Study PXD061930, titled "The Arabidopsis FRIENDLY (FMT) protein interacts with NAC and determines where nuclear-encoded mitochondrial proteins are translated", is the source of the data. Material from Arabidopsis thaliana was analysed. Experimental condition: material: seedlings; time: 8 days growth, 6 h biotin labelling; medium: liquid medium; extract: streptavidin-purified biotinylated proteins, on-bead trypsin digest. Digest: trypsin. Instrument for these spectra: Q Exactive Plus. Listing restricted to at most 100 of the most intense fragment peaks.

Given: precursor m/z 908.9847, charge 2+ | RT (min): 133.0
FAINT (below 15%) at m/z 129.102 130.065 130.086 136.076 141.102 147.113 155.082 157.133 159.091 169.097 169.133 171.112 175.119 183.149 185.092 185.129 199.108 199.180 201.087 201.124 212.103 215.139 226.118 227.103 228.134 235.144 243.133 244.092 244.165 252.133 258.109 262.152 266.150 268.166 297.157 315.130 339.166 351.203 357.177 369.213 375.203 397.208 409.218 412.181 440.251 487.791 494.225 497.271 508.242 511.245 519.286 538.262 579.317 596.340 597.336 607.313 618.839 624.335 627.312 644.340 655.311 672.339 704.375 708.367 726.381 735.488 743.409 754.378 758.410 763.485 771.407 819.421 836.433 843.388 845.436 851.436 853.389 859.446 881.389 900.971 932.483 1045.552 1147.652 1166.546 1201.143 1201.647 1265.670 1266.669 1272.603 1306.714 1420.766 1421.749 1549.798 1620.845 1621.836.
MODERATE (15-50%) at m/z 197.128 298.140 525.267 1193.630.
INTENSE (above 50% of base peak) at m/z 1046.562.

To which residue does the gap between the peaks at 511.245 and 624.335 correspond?
The gap comes to 113.090. The residue that fits is leucine or isoleucine (L/I), residue mass 113.084.

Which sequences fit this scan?
VPAENLFPLQAVEFSR (confidence 99%)

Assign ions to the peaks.
141.10: internal-PA-CO
169.10: internal-PA
169.13: a2
171.11: internal-AV
175.12: y1
197.13: b2
201.09: internal-AE
228.13: internal-NL
244.09: internal-EN
262.15: y2
268.17: b3
298.14: internal-PAE
315.13: internal-AEN
339.17: internal-ENL-H2O
357.18: internal-ENL
369.21: a4
375.20: internal-NLF
397.21: b4
409.22: y3
412.18: internal-PAEN
494.23: b5-NH3
511.25: b5
525.27: internal-PAENL
538.26: y4
596.34: a6
607.31: b6-NH3
624.34: b6
672.34: internal-PAENLF
708.37: y6
743.41: a7
754.38: b7-NH3
771.41: b7
836.43: y7
851.44: b8-NH3
859.45: y15^2+
932.48: y8-NH3
1046.56: y9
1193.63: y10
1306.71: y11
1420.77: y12
1549.80: y13
1620.85: y14
1621.84: y14 M+1

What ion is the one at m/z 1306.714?
m/z 1306.714 represents y11, namely the last 11 residues (LFPLQAVEFSR), charge 1+.